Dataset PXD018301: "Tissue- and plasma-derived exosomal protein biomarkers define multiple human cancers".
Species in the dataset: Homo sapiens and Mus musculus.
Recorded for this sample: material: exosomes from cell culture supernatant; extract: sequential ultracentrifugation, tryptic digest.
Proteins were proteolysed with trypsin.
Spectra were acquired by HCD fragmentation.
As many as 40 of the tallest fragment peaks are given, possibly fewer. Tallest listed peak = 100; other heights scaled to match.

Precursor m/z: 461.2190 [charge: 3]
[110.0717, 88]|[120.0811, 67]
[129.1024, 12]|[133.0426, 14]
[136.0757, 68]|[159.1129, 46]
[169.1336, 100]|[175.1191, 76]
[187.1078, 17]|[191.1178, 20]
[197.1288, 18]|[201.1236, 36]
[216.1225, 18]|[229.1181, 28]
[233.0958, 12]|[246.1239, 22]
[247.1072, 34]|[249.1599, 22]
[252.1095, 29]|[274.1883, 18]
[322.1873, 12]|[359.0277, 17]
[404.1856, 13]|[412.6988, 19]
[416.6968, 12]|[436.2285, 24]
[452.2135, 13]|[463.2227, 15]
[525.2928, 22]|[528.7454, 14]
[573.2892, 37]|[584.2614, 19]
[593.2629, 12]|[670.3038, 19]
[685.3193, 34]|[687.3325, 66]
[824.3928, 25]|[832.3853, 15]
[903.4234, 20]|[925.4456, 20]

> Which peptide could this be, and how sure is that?
PVEMTHNHNFR
Estimated probability: 0.99
Next best: nothing close

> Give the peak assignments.
- H immonium, 110.0717
- F immonium, 120.0811
- a(2), 169.1336
- y(1), 175.1191
- b(2), 197.1288
- internal-VE-CO, 201.1236
- internal-VE, 229.1181
- internal-MT, 233.0958
- internal-HN, 252.1095
- y(2), 322.1873
- y(6)-NH3++, 404.1856
- y(6)++, 412.6988
- y(3), 436.2285
- y(7)++, 463.2227
- y(8)++, 528.7454
- y(4), 573.2892
- y(9)-H2O++, 584.2614
- y(9)++, 593.2629
- y(5)-NH3, 670.3038
- y(5), 687.3325
- y(6), 824.3928
- y(7), 925.4456

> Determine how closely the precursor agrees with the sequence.
Referenced to the computed m/z of 461.2192, the error is -0.4 ppm.

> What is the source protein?
Heparin cofactor 2 (SERPIND1, P05546, Homo sapiens), residues 304 to 314 (shared; other genes: 1).